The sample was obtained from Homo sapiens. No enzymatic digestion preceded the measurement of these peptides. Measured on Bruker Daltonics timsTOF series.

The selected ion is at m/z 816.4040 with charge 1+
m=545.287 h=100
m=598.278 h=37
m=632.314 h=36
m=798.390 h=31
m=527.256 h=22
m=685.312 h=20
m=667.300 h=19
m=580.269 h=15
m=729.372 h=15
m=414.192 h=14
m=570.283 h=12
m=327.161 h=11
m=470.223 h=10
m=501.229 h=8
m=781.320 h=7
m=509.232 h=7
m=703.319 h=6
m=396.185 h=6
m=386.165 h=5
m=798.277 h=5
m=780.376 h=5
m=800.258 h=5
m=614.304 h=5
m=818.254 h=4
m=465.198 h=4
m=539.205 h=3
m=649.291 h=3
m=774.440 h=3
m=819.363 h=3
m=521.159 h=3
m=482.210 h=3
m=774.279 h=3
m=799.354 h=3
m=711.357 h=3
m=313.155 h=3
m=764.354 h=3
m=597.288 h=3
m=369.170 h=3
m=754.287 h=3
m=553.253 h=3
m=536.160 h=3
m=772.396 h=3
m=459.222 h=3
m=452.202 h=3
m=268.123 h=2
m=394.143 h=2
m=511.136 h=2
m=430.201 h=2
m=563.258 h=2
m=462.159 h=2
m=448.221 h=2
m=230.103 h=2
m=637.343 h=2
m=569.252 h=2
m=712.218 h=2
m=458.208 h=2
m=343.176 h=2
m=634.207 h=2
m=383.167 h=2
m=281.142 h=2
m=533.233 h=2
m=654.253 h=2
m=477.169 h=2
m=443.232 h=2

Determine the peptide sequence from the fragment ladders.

The precursor appears at m/z 816.4040 with charge 1+; its neutral mass is 815.397 Da.

y ladder (C-terminus first), start = water + proton (19.018):
y 545.287: +526.269 = a gap that this step does not resolve
y 632.314: +87.027 = S
y 729.372: +97.058 = P
Spacing between the final y ion and MH+: 87.03 = S

b ladder from the N-terminus, baseline proton = 1.007:
b 369.170: +368.163 = a gap that this step does not resolve
b 470.223: +101.053 = T
b 527.256: +57.033 = G
b 598.278: +71.022 = A
b 685.312: +87.034 = S
Delta mass, final b ion to full peptide (MH+ minus water): 113.08 = L/I

Between the cleavages of b 369.170 and y 545.287, by the precursor mass: 97.05 = P

Matched peptide: SPSPTGASL. Calculated mass: 815.402 Da. Caveat: nothing in these steps tells L from I.

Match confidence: 0.99
Ions assigned: 327.161 int PTGA | 369.170 b4 | 414.192 int PTGAS | 452.202 b5-H2O | 470.223 b5 | 509.232 b6-H2O | 527.256 b6 | 545.287 y6 | 570.283 a7 | 580.269 b7-H2O | 598.278 b7 | 614.304 y7-H2O | 632.314 y7 | 667.300 b8-H2O | 685.312 b8 | 711.357 y8-H2O | 729.372 y8 | 798.390 p-H2O